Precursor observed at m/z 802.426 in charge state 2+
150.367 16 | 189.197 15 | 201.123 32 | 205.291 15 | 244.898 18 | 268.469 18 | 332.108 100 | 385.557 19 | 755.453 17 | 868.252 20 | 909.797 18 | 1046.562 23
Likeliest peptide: SEDILSLIEEAVGTK
Reliability: tentative
Fragment matches:
150.367 16 unassigned | 189.197 15 unassigned | 201.123 32 unassigned | 205.291 15 unassigned | 244.898 18 unassigned | 268.469 18 unassigned | 332.108 100 b3 | 385.557 19 unassigned | 755.453 17 unassigned | 868.252 20 unassigned | 909.797 18 unassigned | 1046.562 23 y10

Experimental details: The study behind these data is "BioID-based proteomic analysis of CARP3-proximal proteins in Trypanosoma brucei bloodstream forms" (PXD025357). The origin of the sample is Trypanosoma brucei. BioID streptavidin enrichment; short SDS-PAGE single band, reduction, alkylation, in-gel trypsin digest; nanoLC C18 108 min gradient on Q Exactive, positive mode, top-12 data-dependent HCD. The sample: material: cells; time: bloodstream form. The proteins had been digested by trypsin. MS used: Q Exactive. Fragment m/z values are singly charged equivalents where a charge could be assigned, and as recorded otherwise.